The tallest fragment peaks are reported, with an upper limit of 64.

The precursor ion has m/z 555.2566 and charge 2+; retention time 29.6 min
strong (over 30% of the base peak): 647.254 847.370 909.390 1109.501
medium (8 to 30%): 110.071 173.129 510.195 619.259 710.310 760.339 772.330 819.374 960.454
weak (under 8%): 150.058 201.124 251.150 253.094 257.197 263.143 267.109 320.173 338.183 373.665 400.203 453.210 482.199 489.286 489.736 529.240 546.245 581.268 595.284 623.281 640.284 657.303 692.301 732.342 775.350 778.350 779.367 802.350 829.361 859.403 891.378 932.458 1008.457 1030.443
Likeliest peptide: TVHDQEHIM, 99%
Modified residues: none | Precursor error: +1.4 ppm | Protein match: Multiple coagulation factor deficiency protein 2 (MCFD2, Q8NI22) | Observed mass: 1108.499 Da | Order not shown by the fragments: none
Peak assignments: y1 150.06, y2 263.14, y3 400.20, y4 529.24, y5 657.30, y6 772.33, y7 909.39, y8 1008.46, b2 201.12, b3 338.18, b4 453.21, b5 581.27, b6 710.31, b7 847.37, b8 960.45, y7-H2O 891.38, b3-H2O 320.17, b6-H2O 692.30, b7-H2O 829.36, a2 173.13, a7 819.37, a8 932.46, parent 1109.50, int HI 251.15, int HD 253.09, int EH 267.11, int HDQE 510.20, imm. H 110.07

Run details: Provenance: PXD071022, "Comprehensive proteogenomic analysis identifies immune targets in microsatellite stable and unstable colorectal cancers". Organism: Homo sapiens. Experimental condition: material: primary tumor tissue (large intestine); clinical group: colorectal adenocarcinoma; extract: HLA class I peptides (W6/32 immunoprecipitation). Was there a digestion step? No, the peptides were measured without protease treatment. The data come from Orbitrap Ascend.